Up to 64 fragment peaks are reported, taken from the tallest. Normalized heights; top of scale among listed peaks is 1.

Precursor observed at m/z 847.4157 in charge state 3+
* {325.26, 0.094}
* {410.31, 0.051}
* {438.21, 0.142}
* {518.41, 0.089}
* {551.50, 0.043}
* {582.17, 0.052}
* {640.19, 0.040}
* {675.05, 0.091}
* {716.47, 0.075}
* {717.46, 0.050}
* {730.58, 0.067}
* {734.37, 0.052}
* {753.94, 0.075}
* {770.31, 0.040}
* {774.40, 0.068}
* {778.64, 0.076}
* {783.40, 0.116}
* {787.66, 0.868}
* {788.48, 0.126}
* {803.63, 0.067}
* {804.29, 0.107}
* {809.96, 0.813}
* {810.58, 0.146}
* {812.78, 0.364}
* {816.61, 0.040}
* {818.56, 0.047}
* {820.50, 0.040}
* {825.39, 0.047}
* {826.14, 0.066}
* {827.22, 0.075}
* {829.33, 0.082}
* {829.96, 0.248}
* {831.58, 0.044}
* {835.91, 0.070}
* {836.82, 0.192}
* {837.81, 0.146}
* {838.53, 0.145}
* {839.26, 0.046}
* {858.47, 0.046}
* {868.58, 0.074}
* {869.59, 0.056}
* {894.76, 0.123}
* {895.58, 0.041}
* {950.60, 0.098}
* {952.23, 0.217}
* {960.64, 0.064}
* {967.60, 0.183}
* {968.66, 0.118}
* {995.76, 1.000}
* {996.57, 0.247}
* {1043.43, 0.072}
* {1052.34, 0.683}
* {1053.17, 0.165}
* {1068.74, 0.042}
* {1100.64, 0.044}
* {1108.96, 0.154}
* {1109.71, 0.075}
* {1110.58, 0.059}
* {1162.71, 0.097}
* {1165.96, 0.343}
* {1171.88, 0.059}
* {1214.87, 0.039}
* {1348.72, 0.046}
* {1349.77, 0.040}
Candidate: IPNLISDDVPQGESDEDNVEVKK
Assignment confidence: 0.99
Modified residues: none
Molecular formula: C107H174N28O43
Calculated mass: 2539.2290 Da
Precursor error: -1.4 ppm
Bond coverage: 14 of 22
Source protein: Serine--tRNA ligase (serS, A6QD48)
Protein's organism: Staphylococcus aureus
Neutral mass: 2539.225 Da
Residues the ladder does not order: P10-Q11, G12-E13, S14-D15, N18-K23
Fragment assignments: 325.26 (b3); 438.21 (b4); 551.50 (b5); 675.05 (y12 2+); 716.47 (y6); 787.66 (y14 2+); 809.96 (y22 3+); 831.58 (y7); 836.82 (y15 2+); 868.58 (b8); 894.76 (y16 2+); 950.60 (b9-NH3); 952.23 (y17 2+); 960.64 (y8); 967.60 (b9); 968.66 (b9 iso1); 995.76 (y18 2+); 1052.34 (y19 2+); 1108.96 (y20 2+); 1162.71 (y10); 1165.96 (y21 2+); 1348.72 (y12); 1349.77 (y12 iso1)

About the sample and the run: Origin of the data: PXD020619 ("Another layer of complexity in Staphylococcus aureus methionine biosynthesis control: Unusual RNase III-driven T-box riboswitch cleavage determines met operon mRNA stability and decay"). Organism of origin: Staphylococcus aureus subsp. aureus str. Newman. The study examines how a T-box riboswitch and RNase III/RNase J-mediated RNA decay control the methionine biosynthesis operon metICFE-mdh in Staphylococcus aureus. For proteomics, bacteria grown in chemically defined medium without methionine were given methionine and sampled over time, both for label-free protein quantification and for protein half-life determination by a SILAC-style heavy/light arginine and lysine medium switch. Proteins were digested with trypsin. MS/MS fragmentation: CID. Fragment masses are of low resolution, good to about 0.5 m/z.